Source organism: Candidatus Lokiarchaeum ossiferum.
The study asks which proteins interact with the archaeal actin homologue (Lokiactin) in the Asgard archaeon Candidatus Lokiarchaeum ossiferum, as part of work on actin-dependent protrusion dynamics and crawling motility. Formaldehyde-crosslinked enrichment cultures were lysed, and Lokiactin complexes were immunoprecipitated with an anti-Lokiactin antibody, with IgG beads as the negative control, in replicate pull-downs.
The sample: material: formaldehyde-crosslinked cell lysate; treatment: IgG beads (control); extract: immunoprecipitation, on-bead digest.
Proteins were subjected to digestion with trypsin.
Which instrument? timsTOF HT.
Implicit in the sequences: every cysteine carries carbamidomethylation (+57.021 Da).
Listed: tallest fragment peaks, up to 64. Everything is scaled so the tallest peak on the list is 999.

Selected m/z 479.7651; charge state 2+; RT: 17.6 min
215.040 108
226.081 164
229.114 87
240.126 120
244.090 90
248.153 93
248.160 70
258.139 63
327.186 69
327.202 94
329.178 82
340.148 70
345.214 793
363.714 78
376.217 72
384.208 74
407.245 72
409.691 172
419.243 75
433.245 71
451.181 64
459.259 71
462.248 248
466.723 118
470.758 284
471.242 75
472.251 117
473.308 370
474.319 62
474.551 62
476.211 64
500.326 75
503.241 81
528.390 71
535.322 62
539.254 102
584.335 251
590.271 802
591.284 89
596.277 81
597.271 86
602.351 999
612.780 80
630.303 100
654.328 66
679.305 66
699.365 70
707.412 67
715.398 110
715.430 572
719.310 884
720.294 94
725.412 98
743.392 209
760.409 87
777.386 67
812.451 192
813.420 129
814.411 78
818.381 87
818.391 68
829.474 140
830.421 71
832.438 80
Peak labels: y2 (248.160), y3 (345.214), y4 (473.308), y5 (602.351), y6 (715.430), y7 (829.474), b2 (244.090), y3-H2O (327.202), y5-H2O (584.335), y7-NH3 (812.451), b2-H2O (226.081), b3-NH3 (340.148), a3 (329.178), precursor-H2O 2+ (470.758), precursor-NH3 2+ (471.242)
First choice: (+42.01)-SNLEKPTK
Match confidence: 99%
Close rivals: n/a
Mods: acetylation on the N-terminus
Molecular formula: C41H71N11O15
Calculated monoisotopic mass: 957.5131 Da
Error: +2.6 ppm
Bond coverage: 6 of 7
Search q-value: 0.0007
Protein: VIT family protein (NEF87_004132, A0ABY6HYA2)
Measured neutral mass: 957.516 Da